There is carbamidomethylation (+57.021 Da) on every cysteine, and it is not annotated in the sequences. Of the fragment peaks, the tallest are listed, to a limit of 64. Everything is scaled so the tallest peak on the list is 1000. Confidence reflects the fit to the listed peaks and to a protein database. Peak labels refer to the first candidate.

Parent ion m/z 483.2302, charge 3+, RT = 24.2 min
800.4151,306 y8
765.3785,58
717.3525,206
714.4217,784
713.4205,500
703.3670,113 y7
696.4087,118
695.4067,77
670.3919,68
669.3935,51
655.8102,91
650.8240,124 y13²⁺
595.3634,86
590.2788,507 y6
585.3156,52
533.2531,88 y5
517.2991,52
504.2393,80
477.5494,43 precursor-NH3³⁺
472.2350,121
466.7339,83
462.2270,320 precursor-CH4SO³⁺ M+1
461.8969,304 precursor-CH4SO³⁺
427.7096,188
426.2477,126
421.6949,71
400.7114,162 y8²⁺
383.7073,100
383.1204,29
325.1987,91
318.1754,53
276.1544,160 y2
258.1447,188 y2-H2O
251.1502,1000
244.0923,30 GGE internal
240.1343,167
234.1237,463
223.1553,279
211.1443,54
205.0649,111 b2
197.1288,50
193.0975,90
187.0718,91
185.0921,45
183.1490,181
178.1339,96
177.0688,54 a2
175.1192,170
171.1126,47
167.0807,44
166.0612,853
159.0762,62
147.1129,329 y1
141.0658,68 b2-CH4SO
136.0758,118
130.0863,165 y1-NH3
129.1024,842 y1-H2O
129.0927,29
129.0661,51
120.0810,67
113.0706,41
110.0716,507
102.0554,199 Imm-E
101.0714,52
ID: M[Oxidation]GGEEKPIGAGEEK
Assignment confidence: 0.99
Modifications: oxidation on M1
Chemical formula: C59H98N16O24S
Error: +1.9 ppm
Explained intensity: 35%
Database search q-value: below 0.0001
Protein's organism: Homo sapiens
Observed mass: 1446.669 Da
Probable co-eluting peptide: RPAM[Oxidation]LDNEADGNK, charge 3, m/z 482.89; its peaks: y3 at 318.1754, b3 at 325.1987, b4 at 472.2350, y5 at 504.2393, b5 at 585.3156

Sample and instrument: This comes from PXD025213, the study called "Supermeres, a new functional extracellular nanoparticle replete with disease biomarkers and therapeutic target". The material is from Homo sapiens. Extracellular nanoparticles (small extracellular vesicles, non-vesicular fractions, exomeres and supermeres) were isolated from DiFi colorectal cancer cells by sequential ultracentrifugation and iodixanol gradients. Their proteomes were compared by LC-MS/MS to define the protein content of supermeres. The proteins had been digested by trypsin. Spectra from Q Exactive Plus, fragmentation method HCD.